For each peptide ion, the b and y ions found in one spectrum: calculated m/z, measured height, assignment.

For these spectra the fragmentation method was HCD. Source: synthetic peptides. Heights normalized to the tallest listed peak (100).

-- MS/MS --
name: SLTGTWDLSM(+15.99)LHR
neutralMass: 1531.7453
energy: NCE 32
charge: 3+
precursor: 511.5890
# mass/charge;rel. int.;ion
156.593;1;y2++
175.119;60;y1
201.123;100;b2
213.135;2;y3++
286.652;4;y4++
302.171;10;b3
312.178;50;y2
330.168;11;y5++
386.710;17;y6++
425.262;37;y3
444.224;14;y7++
537.263;48;y8++
572.297;31;y4
587.787;23;y9++
616.298;30;y10++
646.320;2;b6
659.329;88;y5
666.822;55;y11++
761.346;2;b7
772.413;51;y6
887.440;79;y7
1073.520;27;y8
1174.567;3;y9

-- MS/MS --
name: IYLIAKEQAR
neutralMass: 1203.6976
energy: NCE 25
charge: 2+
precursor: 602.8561
# mass/charge;rel. int.;ion
175.119;6;y1
246.156;2;y2
277.155;82;b2
316.180;1;y5++
351.698;3;y6++
374.215;9;y3
390.239;75;b3
408.240;21;y7++
416.252;1;b7++
464.782;99;y8++
503.257;29;y4
503.323;14;b4
546.314;57;y9++
574.360;7;b5
631.352;43;y5
702.389;100;y6
815.473;63;y7
831.497;4;b7
928.557;47;y8
959.556;2;b8
1030.593;2;b9
1091.621;5;y9

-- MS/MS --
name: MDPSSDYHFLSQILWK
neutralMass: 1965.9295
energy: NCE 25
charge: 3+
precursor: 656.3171
# mass/charge;rel. int.;ion
147.113;1;y1
247.075;20;b2
333.192;3;y2
633.218;1;b6
667.866;7;y10++
768.896;7;y12++
774.451;3;y6
812.412;13;y13++
860.938;100;y14++
887.535;2;y7
918.452;19;y15++
1034.603;3;y8

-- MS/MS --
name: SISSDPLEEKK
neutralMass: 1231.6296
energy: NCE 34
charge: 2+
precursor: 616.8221
# mass/charge;rel. int.;ion
147.113;6;y1
201.123;44;b2
275.208;13;y2
288.155;7;b3
372.219;12;y6++
404.250;13;y3
429.732;4;y7++
473.248;1;y8++
490.214;3;b5
516.764;7;y9++
533.293;12;y4
573.306;1;y10++
646.377;5;y5
700.351;1;b7
743.430;100;y6
858.457;10;y7
945.489;13;y8
1032.521;78;y9

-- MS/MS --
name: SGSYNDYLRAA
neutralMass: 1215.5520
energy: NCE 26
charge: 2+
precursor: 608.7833
# mass/charge;rel. int.;ion
145.061;14;b2
161.092;7;y2
232.093;23;b3
317.193;38;y3
395.156;4;b4
411.709;1;y7++
430.277;35;y4
493.241;10;y8++
509.199;5;b5
528.741;11;b9++
536.757;8;y9++
564.259;5;b10++
565.267;2;y10++
593.341;44;y5
624.226;7;b6
708.367;53;y6
787.289;1;b7
822.410;100;y7
900.373;2;b8
985.474;33;y8
1056.474;6;b9
1072.506;11;y9
1129.527;2;y10

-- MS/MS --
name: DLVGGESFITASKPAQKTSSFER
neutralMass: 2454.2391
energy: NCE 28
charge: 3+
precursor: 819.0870
# mass/charge;rel. int.;ion
175.119;2;y1
226.119;1;y3++
229.118;66;b2
328.187;12;b3
385.208;3;b4
427.722;1;y7++
442.230;2;b5
451.230;1;y3
571.272;3;b6
575.796;7;y10++
625.294;1;y5
639.844;3;y11++
658.304;2;b7
683.360;6;y12++
718.878;9;y13++
726.342;5;y6
737.383;4;b15++
769.402;27;y14++
805.373;2;b8
825.944;22;y15++
854.437;2;y7
899.478;11;y16++
918.457;1;b9
942.994;22;y17++
1007.516;7;y18++
1019.504;1;b10
1036.026;19;y19++
1053.532;1;y9
1064.537;100;y20++
1114.071;26;y21++
1150.585;15;y10
1278.680;2;y11
1365.712;2;y12
1436.749;2;y13
1537.797;3;y14

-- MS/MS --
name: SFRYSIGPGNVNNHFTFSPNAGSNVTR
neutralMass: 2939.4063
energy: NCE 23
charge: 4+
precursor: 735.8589
# mass/charge;rel. int.;ion
175.119;4;y1
235.108;1;b2
245.143;1;y4++
276.167;8;y2
288.659;2;y5++
317.169;1;y6++
352.688;5;y7++
375.235;6;y3
391.209;1;b3
406.208;2;b7++
409.709;1;y8++
454.735;1;b8++
458.236;100;y9++
483.246;3;b9++
489.278;13;y4
501.752;9;y10++
540.267;4;b10++
576.310;20;y5
589.801;10;b11++
597.957;2;b16+++
633.331;64;y6
641.304;4;b5
646.823;1;b12++
675.990;6;b18+++
699.344;2;y13++
703.844;1;b13++
704.369;30;y7
710.675;3;y20+++
729.682;6;y21+++
746.356;5;b20+++
754.388;12;b6
770.035;14;b21+++
772.374;2;b14++
789.042;2;b22+++
811.410;12;b7
818.411;14;y8
845.908;5;b15++
881.916;4;y16++
896.432;9;b16++
908.462;3;b8
915.464;12;y9
931.451;1;y17++
965.484;1;b9
969.966;17;b17++
988.472;2;y18++
1002.496;2;y10
1013.482;56;b18++
1065.509;2;y20++
1079.527;2;b10
1119.030;10;b20++
1154.548;2;b21++
1178.595;1;b11
1183.059;1;b22++

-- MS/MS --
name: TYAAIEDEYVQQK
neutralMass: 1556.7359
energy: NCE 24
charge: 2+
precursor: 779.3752
# mass/charge;rel. int.;ion
147.113;6;y1
265.118;61;b2
275.171;11;y2
336.155;69;b3
403.230;25;y3
407.193;63;b4
502.298;15;y4
519.741;1;y8++
520.277;18;b5
576.283;6;y9++
611.801;2;y10++
647.320;8;y11++
649.319;5;b6
665.362;15;y5
728.851;2;y12++
764.346;3;b7
794.404;12;y6
893.389;4;b8
909.431;37;y7
1038.474;100;y8
1056.452;5;b9
1151.558;52;y9
1155.520;4;b10
1222.595;39;y10
1283.579;1;b11
1293.632;45;y11
1411.638;1;b12
1456.695;1;y12

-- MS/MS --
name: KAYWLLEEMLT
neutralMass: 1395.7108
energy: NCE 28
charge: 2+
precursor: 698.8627
# mass/charge;rel. int.;ion
120.066;22;y1
200.139;2;b2
233.150;34;y2
363.203;8;b3
364.190;3;y3
388.229;1;b6++
452.750;7;b7++
493.233;1;y4
517.271;19;b8++
549.282;8;b4
582.792;3;b9++
622.275;2;y5
639.334;3;b10++
662.366;19;b5
735.359;2;y6
775.450;24;b6
904.493;20;b7
1033.535;87;b8
1034.523;31;y8
1164.576;100;b9
1277.660;10;b10

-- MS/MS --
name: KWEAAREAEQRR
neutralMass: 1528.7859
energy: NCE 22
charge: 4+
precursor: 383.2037
# mass/charge;rel. int.;ion
166.114;1;y2++
175.119;2;y1
230.143;22;y3++
315.182;1;b2
330.183;2;y5++
362.864;5;y9+++
394.704;1;y6++
400.532;1;b10+++
405.878;17;y10+++
436.225;1;b7++
444.224;1;b3
452.565;1;b11+++
467.904;100;y11+++
471.743;1;b8++
536.265;9;b9++
543.792;1;y9++
608.313;1;y10++

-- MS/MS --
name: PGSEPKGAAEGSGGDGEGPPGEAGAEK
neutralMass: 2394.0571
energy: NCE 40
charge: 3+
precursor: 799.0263
# mass/charge;rel. int.;ion
147.113;14;y1
155.081;41;b2
242.114;18;b3
276.155;11;y2
347.193;8;y3
371.156;39;b4
379.688;13;y8++
398.203;2;b9++
404.214;32;y4
428.214;31;y9++
468.209;4;b5
475.251;37;y5
491.235;4;b11++
596.304;10;b6
604.294;9;y6
649.286;5;b15++
653.325;5;b7
661.315;28;y7
724.362;8;b8
758.368;100;y8
795.400;11;b9
855.421;60;y9
912.442;50;y10
924.442;12;b10
964.435;2;y22++
981.464;6;b11
1041.485;4;y11
1068.496;6;b12
1098.506;9;y12
1125.517;3;b13
1182.539;3;b14
1213.533;4;y13
1297.566;3;b15
1483.630;3;b17

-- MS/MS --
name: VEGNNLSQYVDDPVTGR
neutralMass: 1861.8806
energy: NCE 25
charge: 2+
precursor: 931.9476
# mass/charge;rel. int.;ion
175.119;5;y1
229.118;6;b2
232.140;15;y2
286.140;1;b3
333.188;22;y3
400.183;5;b4
432.257;3;y4
514.226;8;b5
529.309;82;y5
627.310;21;b6
644.336;24;y6
714.342;5;b7
732.360;1;y13++
759.363;50;y7
789.381;4;y14++
817.892;15;y15++
842.400;9;b8
858.432;44;y8
882.413;4;y16++
1005.464;12;b9
1021.495;59;y9
1104.532;10;b10
1149.553;33;y10
1219.559;12;b11
1236.585;100;y11
1334.586;16;b12
1349.670;20;y12
1463.713;10;y13
1530.707;5;b14
1631.755;2;b15
1634.777;4;y15

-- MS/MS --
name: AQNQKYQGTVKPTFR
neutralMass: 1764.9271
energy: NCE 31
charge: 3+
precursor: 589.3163
# mass/charge;rel. int.;ion
175.119;26;y1
200.103;36;b2
260.648;5;y4++
314.146;9;b3
324.695;9;y5++
423.235;6;y3
431.214;4;b7++
442.204;6;b4
453.264;5;y8++
517.293;8;y9++
520.288;100;y4
570.299;4;b5
598.825;22;y10++
648.383;24;y5
662.872;31;y11++
726.902;13;y12++
733.363;8;b6
747.451;14;y6
783.923;63;y13++
848.499;5;y7
905.520;23;y8
1033.579;14;y9
1118.559;4;b10
1196.642;11;y10

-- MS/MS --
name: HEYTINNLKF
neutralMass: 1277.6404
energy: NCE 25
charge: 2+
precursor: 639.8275
# mass/charge;rel. int.;ion
166.086;20;y1
267.109;54;b2
294.181;44;y2
407.265;5;y3
430.172;13;b3
436.698;13;b7++
493.241;6;b8++
521.308;3;y4
531.220;11;b4
557.288;10;b9++
635.351;8;y5
644.304;13;b5
748.435;4;y6
758.347;20;b6
849.483;11;y7
872.390;49;b7
985.474;100;b8
1012.546;59;y8
1113.569;4;b9
1141.589;29;y9